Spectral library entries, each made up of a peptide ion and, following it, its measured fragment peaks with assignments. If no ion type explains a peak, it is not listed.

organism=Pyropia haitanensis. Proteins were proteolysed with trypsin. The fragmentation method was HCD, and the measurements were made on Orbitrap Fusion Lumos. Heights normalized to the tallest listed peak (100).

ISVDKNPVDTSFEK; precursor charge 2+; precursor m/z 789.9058
(147.112; 10) "y1"
(173.127; 8) "a2"
(183.112; 6) "b2-H2O"
(187.108; 4) "internal-SV"
(201.123; 16) "b2"
(244.128; 17) "internal-DK"
(258.147; 9) "y2-H2O"
(276.156; 9) "y2"
(282.181; 5) "b3-H2O"
(302.133; 6) "internal-SVD"
(415.217; 7) "b4"
(423.224; 9) "y3"
(510.252; 11) "y4"
(526.279; 5) "b5-NH3"
(611.305; 28) "y5"
(639.345; 11) "b6-H2O"
(640.333; 15) "b6-NH3"
(657.352; 19) "b6"
(726.331; 21) "y6"
(733.357; 13) "y13++"
(781.389; 5) "p-NH3++"
(825.387; 5) "y7"
(904.440; 8) "y8-H2O"
(922.453; 100) "y8"
(1036.492; 47) "y9"
(1164.595; 13) "y10"
(1279.603; 16) "y11"
Reliability: near certain, 99%

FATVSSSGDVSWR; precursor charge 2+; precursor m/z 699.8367
(175.122; 6) "y1"
(191.117; 15) "a2"
(219.112; 19) "b2"
(302.150; 25) "b3-H2O"
(320.162; 17) "b3"
(448.234; 7) "y3"
(488.263; 4) "b5-H2O"
(547.299; 16) "y4"
(719.353; 13) "y6"
(806.381; 17) "y7"
(893.420; 32) "y8"
(962.446; 7) "y9-H2O"
(980.450; 100) "y9"
(1079.511; 23) "y10"
(1180.567; 21) "y11"
(1251.600; 4) "y12"
Reliability: near certain, 99%

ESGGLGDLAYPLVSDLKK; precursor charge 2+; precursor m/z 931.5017
(286.141; 11) "internal-LGD"
(313.117; 19) "b4-H2O"
(331.123; 11) "b4"
(426.202; 19) "b5-H2O"
(483.221; 13) "b6-H2O"
(503.328; 10) "y4"
(512.273; 27) "internal-PLVSD"
(590.354; 29) "y5"
(598.247; 19) "b7-H2O"
(625.356; 10) "internal-PLVSDL"
(711.331; 11) "b8-H2O"
(899.561; 100) "y8"
(963.446; 15) "b10"
(1062.623; 54) "y9"
(1133.635; 44) "y10"
(1246.731; 21) "y11"
(1361.764; 14) "y12"
(1418.788; 37) "y13"
Reliability: near certain, 99%

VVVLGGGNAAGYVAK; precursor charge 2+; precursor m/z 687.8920
(129.102; 3) "y1-H2O"
(130.087; 2) "y1-NH3"
(147.113; 5) "y1"
(171.149; 41) "a2"
(185.165; 13) "internal-VL-CO"
(199.144; 81) "b2"
(213.160; 8) "internal-VL"
(218.150; 7) "y2"
(270.182; 4) "internal-VLG"
(298.214; 41) "b3"
(312.230; 3) "internal-VVL"
(317.221; 9) "y3"
(369.250; 3) "internal-VVLG"
(480.281; 4) "y4"
(537.305; 14) "y5"
(539.286; 5) "y12++"
(608.344; 13) "y6"
(679.374; 7) "y7"
(793.422; 5) "y8"
(850.443; 8) "y9"
(907.464; 23) "y10"
(964.486; 100) "y11"
(1077.568; 46) "y12"
(1176.637; 22) "y13"
Reliability: near certain, 99%